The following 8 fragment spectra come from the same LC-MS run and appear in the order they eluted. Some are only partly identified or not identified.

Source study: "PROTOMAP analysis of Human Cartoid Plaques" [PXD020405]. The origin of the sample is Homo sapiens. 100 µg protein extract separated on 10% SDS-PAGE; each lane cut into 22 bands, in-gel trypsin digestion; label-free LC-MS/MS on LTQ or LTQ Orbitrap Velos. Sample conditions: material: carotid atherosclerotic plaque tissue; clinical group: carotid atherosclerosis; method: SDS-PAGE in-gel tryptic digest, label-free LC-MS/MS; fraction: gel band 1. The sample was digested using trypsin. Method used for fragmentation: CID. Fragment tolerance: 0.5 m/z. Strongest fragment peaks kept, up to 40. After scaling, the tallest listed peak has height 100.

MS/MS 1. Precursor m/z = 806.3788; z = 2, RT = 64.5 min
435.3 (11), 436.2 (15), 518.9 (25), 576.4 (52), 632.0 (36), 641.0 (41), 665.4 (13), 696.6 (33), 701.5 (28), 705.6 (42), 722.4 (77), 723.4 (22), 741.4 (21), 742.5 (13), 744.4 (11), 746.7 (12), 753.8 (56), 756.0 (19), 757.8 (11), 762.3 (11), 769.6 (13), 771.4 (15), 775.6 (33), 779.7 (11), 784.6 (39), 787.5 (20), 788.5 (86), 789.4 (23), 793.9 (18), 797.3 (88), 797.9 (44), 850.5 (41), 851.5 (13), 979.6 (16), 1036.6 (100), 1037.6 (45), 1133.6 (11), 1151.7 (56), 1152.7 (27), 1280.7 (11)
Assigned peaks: {"y3": 435.3, "y9^2+": 518.9, "y10^2+ or b5": 576.4, "y11^2+": 641.0, "y5": 665.4, "y12^2+": 705.6, "y6": 722.4, "y6 isotope": 723.4, "b7-H2O": 744.4, "y13^2+": 756.0, "b7": 762.3, "parent-H2O^2+": 797.3, "y7": 850.5, "y7 isotope": 851.5, "y8": 979.6, "y9": 1036.6, "y9 isotope": 1037.6, "y10-H2O": 1133.6, "y10": 1151.7, "y10 isotope": 1152.7, "y11": 1280.7}
Sequences that fit:
- TTEEN(deam)GEKGTEIFR	98%
Bond coverage: 10 of 13
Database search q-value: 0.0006
Protein: Inter-alpha-trypsin inhibitor heavy chain H5 (ITIH5, Q86UX2)
Order taken from the database: T10-E11, I12-R14

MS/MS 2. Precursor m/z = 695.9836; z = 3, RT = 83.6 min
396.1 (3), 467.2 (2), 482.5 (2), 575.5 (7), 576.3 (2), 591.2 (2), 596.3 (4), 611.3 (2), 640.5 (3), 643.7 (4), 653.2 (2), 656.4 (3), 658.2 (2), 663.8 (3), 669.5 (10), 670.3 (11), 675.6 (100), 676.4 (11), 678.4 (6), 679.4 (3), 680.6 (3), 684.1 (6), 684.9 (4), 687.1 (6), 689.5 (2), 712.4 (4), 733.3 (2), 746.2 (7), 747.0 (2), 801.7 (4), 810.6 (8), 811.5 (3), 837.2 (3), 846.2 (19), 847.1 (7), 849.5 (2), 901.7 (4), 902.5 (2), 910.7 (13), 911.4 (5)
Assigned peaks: {"b3": 396.1, "b4": 467.2, "y9^2+": 575.5, "b5": 596.3, "y4": 611.3, "y11^2+": 689.5, "y5": 712.4, "y13^2+": 810.6, "y14^2+": 846.2, "y6": 849.5, "y15^2+": 910.7}
Sequences that fit:
- (fo)-THEAEIVEGENHTYC(cam)IR	85%
Bond coverage: 9 of 16
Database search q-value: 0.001
Protein: Filamin-A (FLNA, P21333)
Order taken from the database: T1-H2, V7-E8, G9-N11, Y14-R17

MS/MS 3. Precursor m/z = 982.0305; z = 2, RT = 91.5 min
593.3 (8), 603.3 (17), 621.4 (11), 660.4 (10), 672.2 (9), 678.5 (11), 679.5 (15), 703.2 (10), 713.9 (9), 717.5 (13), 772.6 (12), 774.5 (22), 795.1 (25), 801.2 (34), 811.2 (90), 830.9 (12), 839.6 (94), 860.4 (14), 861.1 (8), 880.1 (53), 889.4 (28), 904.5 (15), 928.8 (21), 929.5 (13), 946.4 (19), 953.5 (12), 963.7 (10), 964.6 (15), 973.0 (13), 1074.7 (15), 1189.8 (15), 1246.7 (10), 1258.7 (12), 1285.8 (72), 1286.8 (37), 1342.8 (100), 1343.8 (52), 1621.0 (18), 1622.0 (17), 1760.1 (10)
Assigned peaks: -
Sequences that fit: no confident match

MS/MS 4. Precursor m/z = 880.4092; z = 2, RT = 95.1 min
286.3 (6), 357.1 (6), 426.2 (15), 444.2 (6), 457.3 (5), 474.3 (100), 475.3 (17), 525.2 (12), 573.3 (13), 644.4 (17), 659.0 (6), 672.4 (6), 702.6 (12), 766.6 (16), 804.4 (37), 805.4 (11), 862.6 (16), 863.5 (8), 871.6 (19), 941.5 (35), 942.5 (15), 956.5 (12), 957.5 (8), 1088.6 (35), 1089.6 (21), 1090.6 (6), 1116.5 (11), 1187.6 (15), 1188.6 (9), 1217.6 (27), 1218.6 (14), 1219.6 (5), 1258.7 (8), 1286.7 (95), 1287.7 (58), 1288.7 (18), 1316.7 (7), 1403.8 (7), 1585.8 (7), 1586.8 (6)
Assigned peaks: {"b3": 286.3, "b4": 357.1, "b5-H2O": 426.2, "b5": 444.2, "y4-NH3": 457.3, "y4": 474.3, "y4 isotope": 475.3, "b6-H2O": 525.2, "y5": 573.3, "y6": 644.4, "y11^2+": 659.0, "b7": 672.4, "y12^2+": 702.6, "y14^2+": 766.6, "y7": 804.4, "y7 isotope": 805.4, "parent-H2O^2+": 871.6, "y8": 941.5, "y8 isotope": 942.5, "b9": 956.5, "b9 isotope": 957.5, "y9": 1088.6, "y9 isotope": 1089.6, "b10": 1116.5, "b11": 1187.6, "b11 isotope": 1188.6, "y10": 1217.6, "y10 isotope": 1218.6, "a12": 1258.7, "b12": 1286.7, "b12 isotope": 1287.7, "y11": 1316.7, "y12": 1403.8, "b15": 1585.8, "b15 isotope": 1586.8}
Sequences that fit:
- (fo)-SIGASVEFHC(cam)AVPSDR	85%
Bond coverage: 12 of 15
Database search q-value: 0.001
Protein: Basement membrane-specific heparan sulfate proteoglycan core protein (HSPG2, P98160)
Order taken from the database: S1-I2, P13-D15

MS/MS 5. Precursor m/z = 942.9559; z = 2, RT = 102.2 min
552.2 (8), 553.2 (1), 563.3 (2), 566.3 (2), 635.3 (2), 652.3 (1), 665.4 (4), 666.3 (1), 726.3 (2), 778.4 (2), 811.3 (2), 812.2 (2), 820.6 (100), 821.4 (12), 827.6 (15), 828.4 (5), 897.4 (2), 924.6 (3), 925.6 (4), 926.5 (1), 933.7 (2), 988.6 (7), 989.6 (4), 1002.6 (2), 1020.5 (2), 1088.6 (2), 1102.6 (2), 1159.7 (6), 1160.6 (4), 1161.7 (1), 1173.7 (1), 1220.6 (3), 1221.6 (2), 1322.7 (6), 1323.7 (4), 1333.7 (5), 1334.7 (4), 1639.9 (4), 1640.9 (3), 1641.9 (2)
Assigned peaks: {"y5": 552.2, "y5 isotope": 553.2, "b5": 563.3, "y6": 665.4, "y6 isotope": 666.3, "b6": 726.3, "y7": 778.4, "y15^2+": 820.6, "b8": 897.4, "y9": 988.6, "y9 isotope": 989.6, "y11": 1159.7, "y11 isotope": 1160.6, "b11": 1220.6, "b11 isotope": 1221.6, "y12": 1322.7, "y12 isotope": 1323.7, "b12": 1333.7, "b12 isotope": 1334.7, "y15": 1639.9, "y15 isotope": 1640.9}
Sequences that fit:
- C(pam)APGYYGNPLLIGSTC(cam)K	75%

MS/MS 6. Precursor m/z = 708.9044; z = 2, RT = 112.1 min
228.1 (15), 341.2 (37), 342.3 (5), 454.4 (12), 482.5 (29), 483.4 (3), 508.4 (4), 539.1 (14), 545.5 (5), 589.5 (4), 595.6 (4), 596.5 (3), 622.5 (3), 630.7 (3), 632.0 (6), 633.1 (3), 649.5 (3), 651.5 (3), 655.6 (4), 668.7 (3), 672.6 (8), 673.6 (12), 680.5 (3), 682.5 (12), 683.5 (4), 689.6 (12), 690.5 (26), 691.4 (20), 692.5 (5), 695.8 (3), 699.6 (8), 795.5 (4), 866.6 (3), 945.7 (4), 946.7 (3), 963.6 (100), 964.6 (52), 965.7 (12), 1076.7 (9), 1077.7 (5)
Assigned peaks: {"b3": 228.1, "b4": 341.2, "b5": 454.4, "y8^2+": 482.5, "y9^2+": 539.1, "y4": 545.5, "y10^2+": 595.6, "y5": 682.5, "y5 isotope": 683.5, "y6": 795.5, "y7": 866.6, "y8-H2O": 945.7, "y8": 963.6, "y8 isotope": 964.6, "y9": 1076.7, "y9 isotope": 1077.7}
Sequences that fit:
- (fo)-AGALLPAIHEQLR	85%
Bond coverage: 7 of 12
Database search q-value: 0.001
Protein: Laminin subunit alpha-5 (LAMA5, O15230)
Order taken from the database: A1-A3, E10-R13

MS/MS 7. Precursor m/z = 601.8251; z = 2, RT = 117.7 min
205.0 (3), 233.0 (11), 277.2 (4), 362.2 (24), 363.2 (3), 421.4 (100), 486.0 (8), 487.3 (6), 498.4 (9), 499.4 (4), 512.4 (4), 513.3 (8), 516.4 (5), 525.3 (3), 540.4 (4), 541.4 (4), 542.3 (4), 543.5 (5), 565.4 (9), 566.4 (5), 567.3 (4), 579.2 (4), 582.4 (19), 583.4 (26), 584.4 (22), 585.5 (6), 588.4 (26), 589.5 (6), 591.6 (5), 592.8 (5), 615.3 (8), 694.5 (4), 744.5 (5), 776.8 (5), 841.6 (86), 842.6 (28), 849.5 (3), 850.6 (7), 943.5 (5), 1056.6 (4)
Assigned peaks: {"a2": 205.0, "b2": 233.0, "b3": 362.2, "b3 isotope": 363.2, "y8^2+": 421.4, "y9^2+": 486.0, "y4": 487.3, "b5-H2O": 498.4, "b5": 516.4, "y5": 588.4, "y5 isotope": 589.5, "b6": 615.3, "y7": 744.5, "y8": 841.6, "y8 isotope": 842.6, "b9": 943.5, "b10": 1056.6}
Sequences that fit:
- (fo)-GFEPGVTNILK	85%
Bond coverage: 8 of 10
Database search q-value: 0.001
Protein: Periostin (POSTN, Q15063)
Order taken from the database: G1-F2, N8-I9

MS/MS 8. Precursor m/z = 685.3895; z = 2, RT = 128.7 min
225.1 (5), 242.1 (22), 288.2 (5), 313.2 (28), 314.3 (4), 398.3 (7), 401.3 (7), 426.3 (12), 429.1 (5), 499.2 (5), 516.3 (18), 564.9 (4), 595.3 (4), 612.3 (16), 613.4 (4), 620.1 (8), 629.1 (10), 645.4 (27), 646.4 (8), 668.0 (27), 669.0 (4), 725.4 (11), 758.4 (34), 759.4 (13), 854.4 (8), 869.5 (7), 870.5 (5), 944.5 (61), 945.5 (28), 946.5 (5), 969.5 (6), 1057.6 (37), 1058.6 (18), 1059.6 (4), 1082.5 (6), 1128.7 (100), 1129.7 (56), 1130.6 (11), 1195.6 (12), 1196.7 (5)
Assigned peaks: {"b2-NH3": 225.1, "b2": 242.1, "y2": 288.2, "b3": 313.2, "a4": 398.3, "y3": 401.3, "b4": 426.3, "y4": 516.3, "y9^2+": 564.9, "b5-NH3": 595.3, "b5": 612.3, "b5 isotope": 613.4, "y10-H2O^2+": 620.1, "y10^2+": 629.1, "y5": 645.4, "y5 isotope": 646.4, "b6": 725.4, "y6": 758.4, "y6 isotope": 759.4, "b7": 854.4, "y7": 944.5, "y7 isotope": 945.5, "b8": 969.5, "y8": 1057.6, "y8 isotope": 1058.6, "b9": 1082.5, "y9": 1128.7, "y9 isotope": 1129.7, "b10": 1195.6, "b10 isotope": 1196.7}
Sequences that fit:
- IQAIE(cam)LEDLLR	90%
Bond coverage: 10 of 10
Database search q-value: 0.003
Protein: Biglycan (BGN, P21810)
Order taken from the database: none